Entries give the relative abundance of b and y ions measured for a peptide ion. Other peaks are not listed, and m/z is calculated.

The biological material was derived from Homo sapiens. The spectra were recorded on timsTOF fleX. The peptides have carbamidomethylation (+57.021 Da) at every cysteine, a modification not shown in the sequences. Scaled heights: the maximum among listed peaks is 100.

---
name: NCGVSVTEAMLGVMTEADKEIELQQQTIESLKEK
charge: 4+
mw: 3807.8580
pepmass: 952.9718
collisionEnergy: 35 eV
peaks:
  332.102: 100  # b3
  431.171: 86  # b4
  947.541: 13  # y8
  1065.568: 36  # y18(2+)
  1324.178: 70  # y23(2+)
  1481.759: 54  # y26(2+)

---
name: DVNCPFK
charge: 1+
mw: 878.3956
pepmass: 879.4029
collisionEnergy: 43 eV
peaks:
  391.234: 36  # y3
  489.176: 27  # b4
  551.265: 100  # y4
  586.229: 40  # b5
  665.308: 36  # y5
  764.376: 49  # y6

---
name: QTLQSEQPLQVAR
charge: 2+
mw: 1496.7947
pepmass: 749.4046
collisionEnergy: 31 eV
peaks:
  246.156: 45  # y2
  343.198: 20  # b3
  345.224: 38  # y3
  471.256: 61  # b4
  473.283: 38  # y4
  558.288: 57  # b5
  586.367: 26  # y5
  683.420: 100  # y6
  687.331: 87  # b6
  811.478: 53  # y7
  815.389: 39  # b7
  912.442: 11  # b8
  940.521: 20  # y8
  1025.526: 42  # b9
  1027.553: 41  # y9
  1155.612: 20  # y10
  1252.653: 14  # b11
  1268.696: 29  # y11
  1323.690: 5  # b12

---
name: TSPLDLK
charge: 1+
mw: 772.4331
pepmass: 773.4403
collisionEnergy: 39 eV
peaks:
  375.224: 69  # y3
  488.308: 88  # y4
  514.251: 100  # b5
  585.361: 71  # y5
  627.335: 35  # b6

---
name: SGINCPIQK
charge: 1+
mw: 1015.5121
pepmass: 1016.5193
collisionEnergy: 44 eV
peaks:
  275.171: 80  # y2
  485.308: 100  # y4
  532.218: 53  # b5
  645.339: 80  # y5
  742.355: 75  # b7

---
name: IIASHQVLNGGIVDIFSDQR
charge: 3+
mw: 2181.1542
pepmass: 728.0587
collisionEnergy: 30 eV
peaks:
  505.237: 60  # y4
  545.804: 57  # b11(2+)
  602.346: 39  # b12(2+)
  652.305: 51  # y5
  717.373: 100  # y13(2+)
  749.430: 47  # b7
  765.389: 53  # y6
  862.515: 48  # b8
  880.416: 25  # y7
  979.484: 46  # y8
  1203.684: 41  # b12

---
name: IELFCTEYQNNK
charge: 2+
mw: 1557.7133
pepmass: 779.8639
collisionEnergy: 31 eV
peaks:
  243.134: 74  # b2
  356.218: 89  # b3
  375.199: 70  # y3
  503.257: 64  # y4
  503.286: 96  # b4
  663.317: 89  # b5
  666.321: 100  # y5
  764.365: 58  # b6
  795.363: 80  # y6
  893.407: 61  # b7
  896.411: 88  # y7
  1056.442: 59  # y8
  1056.471: 43  # b8
  1184.529: 10  # b9
  1203.510: 44  # y9
  1298.572: 30  # b10
  1316.594: 64  # y10
  1412.615: 37  # b11
  1445.637: 45  # y11

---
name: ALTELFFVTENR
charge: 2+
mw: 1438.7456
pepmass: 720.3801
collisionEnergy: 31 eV
peaks:
  289.162: 36  # y2
  418.204: 7  # y3
  519.252: 68  # y4
  528.303: 50  # b5
  618.321: 100  # y5
  675.371: 37  # b6
  765.389: 95  # y6
  822.440: 35  # b7
  912.457: 7  # y7
  1022.556: 13  # b9
  1255.632: 38  # y10

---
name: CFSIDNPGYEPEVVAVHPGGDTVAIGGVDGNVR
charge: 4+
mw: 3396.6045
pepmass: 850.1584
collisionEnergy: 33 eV
peaks:
  445.252: 40  # y4
  560.279: 100  # y5
  659.347: 47  # y6
  716.369: 6  # y7
  773.390: 61  # y8
  886.474: 32  # y9
  945.495: 64  # y20(2+)
  957.511: 18  # y10
  1054.430: 38  # b9
  1108.077: 44  # y23(2+)
  1157.627: 27  # y12
  1183.472: 25  # b10
  1256.576: 25  # b24(2+)
  1329.676: 31  # y14
  1483.750: 22  # y16

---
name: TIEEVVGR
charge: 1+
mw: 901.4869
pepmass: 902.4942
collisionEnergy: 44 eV
peaks:
  331.209: 43  # y3
  430.277: 89  # y4
  559.320: 58  # y5
  572.293: 36  # b5
  671.361: 36  # b6
  801.446: 100  # y7

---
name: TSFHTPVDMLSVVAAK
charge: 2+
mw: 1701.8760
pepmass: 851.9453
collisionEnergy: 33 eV
peaks:
  473.214: 96  # b4
  487.324: 100  # y5
  574.262: 71  # b5
  770.383: 92  # b7
  818.480: 60  # y8
  885.410: 64  # b8
  1230.676: 74  # y12
  1414.703: 81  # b13
  1514.804: 41  # y14